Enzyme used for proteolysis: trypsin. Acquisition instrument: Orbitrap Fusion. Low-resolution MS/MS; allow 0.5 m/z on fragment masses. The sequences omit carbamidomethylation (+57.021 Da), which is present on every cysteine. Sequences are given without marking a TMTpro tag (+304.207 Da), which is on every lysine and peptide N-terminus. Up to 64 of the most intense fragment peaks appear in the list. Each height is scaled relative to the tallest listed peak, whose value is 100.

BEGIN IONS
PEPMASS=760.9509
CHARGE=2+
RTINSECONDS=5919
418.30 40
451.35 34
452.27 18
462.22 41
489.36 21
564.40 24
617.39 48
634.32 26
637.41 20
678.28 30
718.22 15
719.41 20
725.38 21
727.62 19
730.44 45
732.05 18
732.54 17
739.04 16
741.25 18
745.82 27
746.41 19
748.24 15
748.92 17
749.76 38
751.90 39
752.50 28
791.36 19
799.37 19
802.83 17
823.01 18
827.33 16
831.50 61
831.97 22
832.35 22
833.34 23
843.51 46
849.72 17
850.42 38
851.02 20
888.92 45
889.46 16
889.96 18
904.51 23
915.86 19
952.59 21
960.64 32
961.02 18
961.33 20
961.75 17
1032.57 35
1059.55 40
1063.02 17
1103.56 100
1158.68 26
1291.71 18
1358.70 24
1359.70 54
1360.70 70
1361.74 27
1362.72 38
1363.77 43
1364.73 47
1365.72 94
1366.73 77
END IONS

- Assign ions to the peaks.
  b1 418.30 | y4 462.22 | b2 489.36 | b3 617.39 | y6 678.28 | b4 730.44 | prec-H2O 2+ 751.90 | y7 791.36 | b5 843.51 | y8 904.51 | y9 1032.57 | b7 1059.55 | y10 1103.56 | b8 1158.68

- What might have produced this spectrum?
  LAQLLSEVSTR - 0.99